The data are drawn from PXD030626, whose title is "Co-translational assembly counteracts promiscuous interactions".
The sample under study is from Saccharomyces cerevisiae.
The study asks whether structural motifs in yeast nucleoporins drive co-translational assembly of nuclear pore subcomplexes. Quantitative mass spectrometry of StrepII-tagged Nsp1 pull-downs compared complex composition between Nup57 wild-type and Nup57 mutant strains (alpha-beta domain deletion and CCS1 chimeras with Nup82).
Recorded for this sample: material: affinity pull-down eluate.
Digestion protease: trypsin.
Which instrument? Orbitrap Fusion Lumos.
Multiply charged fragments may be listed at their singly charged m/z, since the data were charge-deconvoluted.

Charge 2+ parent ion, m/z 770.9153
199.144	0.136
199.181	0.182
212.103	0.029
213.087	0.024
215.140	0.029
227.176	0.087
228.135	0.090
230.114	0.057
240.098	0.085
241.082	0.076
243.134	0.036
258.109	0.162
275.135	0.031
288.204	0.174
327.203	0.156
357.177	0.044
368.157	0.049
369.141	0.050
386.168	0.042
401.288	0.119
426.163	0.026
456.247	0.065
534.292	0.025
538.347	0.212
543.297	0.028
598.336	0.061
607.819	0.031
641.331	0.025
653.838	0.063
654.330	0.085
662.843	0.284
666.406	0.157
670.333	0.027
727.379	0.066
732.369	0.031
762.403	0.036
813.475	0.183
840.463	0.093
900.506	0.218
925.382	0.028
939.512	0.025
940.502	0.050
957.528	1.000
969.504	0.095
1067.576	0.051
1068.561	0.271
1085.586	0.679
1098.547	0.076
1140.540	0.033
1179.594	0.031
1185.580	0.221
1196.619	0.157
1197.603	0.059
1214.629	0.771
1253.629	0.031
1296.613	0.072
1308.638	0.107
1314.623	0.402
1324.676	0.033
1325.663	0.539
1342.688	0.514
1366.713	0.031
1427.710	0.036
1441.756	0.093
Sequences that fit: {"VVQEQGSFQHILR": "near certain"}
Modifications: none
Formula: C68H109N21O20
Error: +0.2 ppm
Explained intensity: 80%
Bond coverage: 12 of 12
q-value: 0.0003
Protein's organism: Saccharomyces cerevisiae
Peptide ends: one end was not made by the enzyme
Residues the ladder does not order: none
Matched peaks: 199.144 b2+, 199.181 internal IL-CO, 227.176 internal IL, 228.135 internal VQ, 230.114 internal QE-CO, 240.098 internal QE-H2O, 258.109 internal QE, 288.204 y2+, 327.203 b3+, 357.177 internal VQE, 368.157 internal QEQ-H2O, 386.168 internal QEQ, 401.288 y3+, 456.247 b4+, 534.292 y9-H2O++, 538.347 y4+, 543.297 y9++, 607.819 y10++, 641.331 b6+, 662.843 y11-H2O++, 666.406 y5+, 762.403 precursor-NH3++, 813.475 y6+, 900.506 y7+, 939.512 y8-H2O+, 940.502 y8-NH3+, 957.528 y8+, 1067.576 y9-H2O+, 1068.561 y9-NH3+, 1085.586 y9+, 1140.540 b10+, 1196.619 y10-H2O+, 1197.603 y10-NH3+, 1214.629 y10+, 1253.629 b11+, 1324.676 y11-H2O+, 1325.663 y11-NH3+, 1342.688 y11+, 1366.713 b12+, 1441.756 y12+